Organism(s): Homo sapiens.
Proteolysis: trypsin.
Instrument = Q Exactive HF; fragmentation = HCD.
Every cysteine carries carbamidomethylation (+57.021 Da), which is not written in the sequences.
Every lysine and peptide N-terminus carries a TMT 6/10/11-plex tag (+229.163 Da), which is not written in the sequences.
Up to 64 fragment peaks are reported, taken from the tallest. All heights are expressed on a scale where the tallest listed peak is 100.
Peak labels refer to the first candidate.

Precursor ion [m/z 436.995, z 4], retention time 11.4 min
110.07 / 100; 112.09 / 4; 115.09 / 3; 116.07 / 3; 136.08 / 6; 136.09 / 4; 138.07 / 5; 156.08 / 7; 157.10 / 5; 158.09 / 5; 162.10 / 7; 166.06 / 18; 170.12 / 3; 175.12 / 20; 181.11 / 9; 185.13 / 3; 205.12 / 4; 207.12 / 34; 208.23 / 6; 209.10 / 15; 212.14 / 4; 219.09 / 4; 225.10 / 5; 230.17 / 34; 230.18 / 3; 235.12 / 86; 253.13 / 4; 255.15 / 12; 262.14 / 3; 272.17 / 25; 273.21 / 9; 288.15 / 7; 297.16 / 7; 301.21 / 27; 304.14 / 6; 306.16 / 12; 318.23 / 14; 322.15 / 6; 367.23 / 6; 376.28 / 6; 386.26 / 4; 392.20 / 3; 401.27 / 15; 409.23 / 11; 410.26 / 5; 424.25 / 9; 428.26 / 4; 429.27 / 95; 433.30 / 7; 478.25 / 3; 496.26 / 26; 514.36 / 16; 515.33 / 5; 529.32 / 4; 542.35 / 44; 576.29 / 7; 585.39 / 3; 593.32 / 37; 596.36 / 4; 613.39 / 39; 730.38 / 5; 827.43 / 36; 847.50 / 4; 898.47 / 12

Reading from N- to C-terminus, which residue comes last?
Arginine, symbol R.

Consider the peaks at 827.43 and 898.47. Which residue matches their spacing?
The gap equals 71.04 and corresponds to alanine (A), which has a residue mass of 71.04.

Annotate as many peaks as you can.
H immonium 110.07 | R-NH3 immonium 112.09 | y1-NH3 158.09 | y1 175.12 | int. HA-CO 181.11 | int. LA 185.13 | y3++ 205.12 | int. PH-CO 207.12 | int. HA 209.10 | int. SH 225.10 | cleaved tag 230.17 | int. PH 235.12 | y2-NH3 255.15 | y2 272.17 | a1 273.21 | y5++ 297.16 | b1 301.21 | int. HPS-H2O 304.14 | int. APH 306.16 | int. HPS 322.15 | y3-NH3 392.20 | a2 401.27 | y3 409.23 | b6++ 424.25 | b2 429.27 | y4-H2O 478.25 | y4 496.26 | a3 514.36 | b3 542.35 | y5-NH3 576.29 | a4 585.39 | y5 593.32 | b4-NH3 596.36 | b4 613.39 | y6 730.38 | y7 827.43 | b6 847.50 | y8 898.47

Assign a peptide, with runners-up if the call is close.
AQLAPHAPHPSHPR
Probability: 99%
Could also be: nothing close

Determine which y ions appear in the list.
y1, y2, y3, y4, y5, y6, y7 and y8.

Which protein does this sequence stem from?
Stromal interaction molecule 2 (STIM2, Q9P246), residues 529 to 542.

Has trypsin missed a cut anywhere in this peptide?
No missed cleavages.

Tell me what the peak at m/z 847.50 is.
mz=847.50; ion=b6; description=the first 6 residues (AQLAPH), charge 1+